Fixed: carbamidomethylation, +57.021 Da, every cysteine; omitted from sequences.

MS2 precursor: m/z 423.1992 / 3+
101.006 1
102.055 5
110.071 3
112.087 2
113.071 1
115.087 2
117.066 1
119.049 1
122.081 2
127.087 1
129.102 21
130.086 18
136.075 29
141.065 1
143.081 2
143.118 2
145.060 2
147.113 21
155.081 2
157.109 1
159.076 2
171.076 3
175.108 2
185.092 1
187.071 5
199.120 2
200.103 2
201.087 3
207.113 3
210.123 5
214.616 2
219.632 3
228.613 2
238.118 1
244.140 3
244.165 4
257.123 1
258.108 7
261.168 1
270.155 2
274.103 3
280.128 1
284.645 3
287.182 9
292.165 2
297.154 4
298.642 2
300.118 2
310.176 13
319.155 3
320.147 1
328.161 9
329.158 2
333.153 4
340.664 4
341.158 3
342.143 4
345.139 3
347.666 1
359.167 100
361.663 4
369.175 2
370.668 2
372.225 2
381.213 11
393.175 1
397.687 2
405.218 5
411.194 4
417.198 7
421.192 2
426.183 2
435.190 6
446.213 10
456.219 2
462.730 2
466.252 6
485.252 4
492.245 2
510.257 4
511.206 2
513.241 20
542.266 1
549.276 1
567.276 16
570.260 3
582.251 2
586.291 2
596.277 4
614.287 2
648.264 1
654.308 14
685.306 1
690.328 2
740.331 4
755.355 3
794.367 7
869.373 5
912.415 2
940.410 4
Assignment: RSDPGTSGEAYK
Posterior probability: 0.90
Also possible: nothing close
Formula: C52H82N16O21; Theoretical neutral mass: 1266.5840 Da; Precursor mass error: -6.5 ppm; Bond coverage: 10 of 11; Protein match: Presenilin-associated rhomboid-like protein, mitochondrial (PARL, Q9H300); Precursor neutral mass: 1266.576 Da
Matched peaks: b3+ (359.167); imm Y (136.075); y1+ (147.113); y1-H2O+ (129.102); b5+ (513.241); y1-NH3+ (130.086); y5+ (567.276); y6+ (654.308); y2+ (310.176); y3+ (381.213); y9-H2O++ (446.213); precursor-H2O+++ (417.198); y8-H2O+ (794.367); GEA internal (258.108); b9-H2O++ (435.190); imm E (102.055); GE internal (187.071); b9-H2O+ (869.373); b6-H2O+ (596.277); b3-NH3+ (342.143); y4+ (510.257); b10-H2O+ (940.410); b8-H2O+ (740.331); b2+ (244.140); SGEA internal (345.139); b3-H2O+ (341.158); SGE internal (274.103); y7+ (755.355); EA internal (201.087); SG internal (145.060); GT internal (159.076); imm R-NH3 (112.087); b6+ (614.287); b4+ (456.219); PG internal (155.081); y2-H2O+ (292.165); y8-H2O++ (397.687); y4-H2O+ (492.245); b4++ (228.613); SDP internal (300.118); b8-H2O++ (370.668); a6+ (586.291); b6-H2O++ (298.642); y7-H2O++ (369.175); b5++ (257.123); PG-CO internal (127.087); SG-CO internal (117.066); GT-H2O internal (141.065)

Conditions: organism=Homo sapiens. The sample: method: Q Exactive, LC-MS/MS. The proteins had been digested by trypsin. The technique used to fragment the peptides was HCD.